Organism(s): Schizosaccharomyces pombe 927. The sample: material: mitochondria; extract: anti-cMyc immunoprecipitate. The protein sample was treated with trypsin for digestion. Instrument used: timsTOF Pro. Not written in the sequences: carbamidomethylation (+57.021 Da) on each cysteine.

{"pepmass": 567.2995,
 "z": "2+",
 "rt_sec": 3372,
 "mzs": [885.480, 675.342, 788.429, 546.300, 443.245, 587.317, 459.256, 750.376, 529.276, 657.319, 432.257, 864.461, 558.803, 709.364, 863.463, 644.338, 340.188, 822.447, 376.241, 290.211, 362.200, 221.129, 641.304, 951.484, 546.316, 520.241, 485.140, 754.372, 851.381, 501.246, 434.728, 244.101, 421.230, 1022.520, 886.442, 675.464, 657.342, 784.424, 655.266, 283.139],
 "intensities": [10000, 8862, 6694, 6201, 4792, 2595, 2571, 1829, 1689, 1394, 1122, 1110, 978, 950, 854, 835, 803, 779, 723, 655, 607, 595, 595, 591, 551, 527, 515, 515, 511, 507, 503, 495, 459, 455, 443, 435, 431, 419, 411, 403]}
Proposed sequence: FTPLENGSLR
Confidence in the match: 99%
Also possible: none in contention
Mods: none | Elemental formula: C50H80N14O16 | Mass error: -2.8 ppm | Observed mass: 1132.584 Da | Residues whose order the peaks leave open: F1-T2, G7-R10
Annotated peaks: 432.257 y4, 546.300 y5, 675.342 y6, 788.429 y7, 885.480 y8, 443.245 y8^2, 459.256 b4, 529.276 y5-NH3, 434.728 y8-NH3^2, 221.129 a2, 340.188 int. PLE